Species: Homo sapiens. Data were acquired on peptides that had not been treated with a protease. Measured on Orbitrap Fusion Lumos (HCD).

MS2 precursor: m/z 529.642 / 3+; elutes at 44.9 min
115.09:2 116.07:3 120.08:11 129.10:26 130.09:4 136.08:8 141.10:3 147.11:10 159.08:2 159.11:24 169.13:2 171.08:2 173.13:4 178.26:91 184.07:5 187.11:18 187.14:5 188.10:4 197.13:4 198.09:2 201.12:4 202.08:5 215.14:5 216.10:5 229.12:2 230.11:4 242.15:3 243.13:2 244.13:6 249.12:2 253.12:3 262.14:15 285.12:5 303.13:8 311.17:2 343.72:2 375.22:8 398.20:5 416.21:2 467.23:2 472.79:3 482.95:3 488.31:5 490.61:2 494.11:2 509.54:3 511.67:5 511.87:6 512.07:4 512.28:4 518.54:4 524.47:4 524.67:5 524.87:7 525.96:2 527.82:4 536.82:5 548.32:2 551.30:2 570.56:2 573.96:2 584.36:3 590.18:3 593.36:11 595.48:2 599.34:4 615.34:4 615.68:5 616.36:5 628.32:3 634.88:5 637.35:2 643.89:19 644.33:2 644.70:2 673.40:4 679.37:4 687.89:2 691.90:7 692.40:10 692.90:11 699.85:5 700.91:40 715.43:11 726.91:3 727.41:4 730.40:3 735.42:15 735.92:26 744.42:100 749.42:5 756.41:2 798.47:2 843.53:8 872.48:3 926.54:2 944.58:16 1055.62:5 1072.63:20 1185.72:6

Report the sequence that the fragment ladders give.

Given a precursor m/z of 529.642 and a charge of 3+, the neutral mass equals 1585.904 Da.

y ladder from the C-terminus, baseline water + proton = 19.018:
y1 147.11: +128.09 = K
y2 262.14: +115.03 = D
y3 375.22: +113.08 = L/I
y4 488.31: +113.09 = L/I
y5 616.36: +128.05 = Q
y6 715.43: +99.07 = V
y7 843.53: +128.10 = K
y8 944.58: +101.05 = T
y9 1072.63: +128.05 = Q
y10 1185.72: +113.09 = L/I
Remaining mass between the last y ion and MH+: 401.19 = unidentified residues

Beginning at a proton (1.007), read the b ions from the N-terminus:
b2 187.11: +186.10 = a gap, perhaps S + V
b 872.48: +685.37 = unidentified residues

The complement of y 1185.72 lies 215.09 from b 187.11: a gap, perhaps N + T, or Q + S

So far the sequence reads [186.10 Da][215.09 Da]LQTKVQLLDK, with masses in place of the unread parts. Each L may be isoleucine.

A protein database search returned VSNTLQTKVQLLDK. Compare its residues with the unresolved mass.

VS weighs 186.100, for the gap of 186.10.
NT weighs 215.091, for the gap of 215.09.
Peptide mass: 1585.904 Da (calculated).

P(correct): 99%
Labelled peaks:
- y1-H2O+, 129.10
- y1-NH3+, 130.09
- y1+, 147.11
- a2+, 159.11
- internal SN-H2O, 184.07
- b2+, 187.11
- internal TL-CO, 187.14
- internal NT-CO, 188.10
- internal TL-H2O, 197.13
- internal NT-H2O, 198.09
- internal LD-CO, 201.12
- internal SN, 202.08
- internal TL, 215.14
- internal NT, 216.10
- internal LD, 229.12
- internal QT, 230.11
- internal LQ, 242.15
- y2-H2O+, 244.13
- y2+, 262.14
- internal SNT-H2O, 285.12
- internal SNT, 303.13
- y3+, 375.22
- internal SNTL, 416.21
- y8++, 472.79
- y4+, 488.31
- y9-H2O++, 527.82
- y9++, 536.82
- y10-H2O++, 584.36
- y10++, 593.36
- y5-NH3+, 599.34
- y5+, 616.36
- y11-H2O++, 634.88
- y11++, 643.89
- y12-H2O++, 691.90
- y12-H2O++ 13C, 692.40
- y12-H2O++ 13C2, 692.90
- y12++, 700.91
- y6+, 715.43
- y13-H2O++, 735.42
- y13-NH3++, 735.92
- y13++, 744.42
- y7+, 843.53
- b8+, 872.48
- y8+, 944.58
- y9-NH3+, 1055.62
- y9+, 1072.63
- y10+, 1185.72